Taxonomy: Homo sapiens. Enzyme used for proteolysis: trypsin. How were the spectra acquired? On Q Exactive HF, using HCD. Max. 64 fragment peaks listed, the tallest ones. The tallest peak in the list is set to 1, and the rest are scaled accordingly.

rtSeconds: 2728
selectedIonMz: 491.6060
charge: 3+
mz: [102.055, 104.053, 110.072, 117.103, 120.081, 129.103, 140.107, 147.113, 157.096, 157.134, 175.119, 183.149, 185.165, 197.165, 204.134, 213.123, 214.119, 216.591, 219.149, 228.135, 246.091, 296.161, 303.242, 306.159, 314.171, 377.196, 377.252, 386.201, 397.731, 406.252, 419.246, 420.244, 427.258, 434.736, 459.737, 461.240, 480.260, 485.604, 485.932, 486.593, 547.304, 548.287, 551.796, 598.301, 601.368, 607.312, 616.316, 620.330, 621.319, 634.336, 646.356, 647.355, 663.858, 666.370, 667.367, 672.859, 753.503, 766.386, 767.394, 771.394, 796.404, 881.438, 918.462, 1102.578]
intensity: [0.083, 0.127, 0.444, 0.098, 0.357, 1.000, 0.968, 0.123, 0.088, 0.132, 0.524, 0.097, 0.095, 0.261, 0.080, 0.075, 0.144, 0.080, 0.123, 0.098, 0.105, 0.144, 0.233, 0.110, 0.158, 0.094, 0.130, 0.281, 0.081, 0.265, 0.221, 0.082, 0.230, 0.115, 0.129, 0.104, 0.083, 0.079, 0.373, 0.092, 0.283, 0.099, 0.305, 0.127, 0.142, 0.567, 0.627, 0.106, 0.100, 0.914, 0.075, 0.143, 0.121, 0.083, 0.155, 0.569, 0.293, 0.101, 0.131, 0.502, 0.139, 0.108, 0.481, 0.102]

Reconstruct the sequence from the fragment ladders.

With m/z 491.6060 and charge 3+, the precursor has a neutral mass of 1471.796 Da.

y series | from C-terminus | start H2O + H+ (19.018):
y1 175.119: +156.101 = R
y2 306.159: +131.040 = M
y3 419.246: +113.087 = L/I
y4 547.304: +128.058 = Q
y5 634.336: +87.032 = S
y6 771.394: +137.058 = H
y7 918.462: +147.068 = F
y? 1102.578: +184.116 = a gap that fits A + L/I (order open)
What is left from the last y ion to MH+: 370.23 = a stretch that the mass alone does not identify

Result: [370.23][184.116]FHSQLMR, incomplete where a mass is shown. L = Leu or Ile.

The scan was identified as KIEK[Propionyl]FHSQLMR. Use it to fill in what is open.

The gap of 370.23 is KIE, calculated 370.222.
The gap of 184.116 is K[Propionyl], calculated 184.121.
Its calculated mass is 1471.797 Da, and the precursor gives 1471.796.

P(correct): 90%
Fragment assignments: 634.336: y5 | 616.316: y9^2+ | 672.859: y10^2+ | 607.312: y9-H2O^2+ | 175.119: y1 | 771.394: y6 | 918.462: y7 | 110.072: Imm-H | 485.932: precursor-NH3^3+ | 120.081: Imm-F | 551.796: y8^2+ | 547.304: y4 | 386.201: y6^2+ | 427.258: int(IEK[Propionyl]) | 419.246: y3 | 314.171: int(EK[Propionyl]) | 296.161: int(EK[Propionyl]-H2O) | 459.737: y7^2+ | 104.053: Imm-M | 598.301: int(EK[Propionyl]FH) | 663.858: y10-H2O^2+ | 306.159: y2 | 461.240: int(EK[Propionyl]F) | 1102.578: y8 | 377.196: y6-H2O^2+ | 102.055: Imm-E | 420.244: b6^2+ | 485.604: precursor-H2O^3+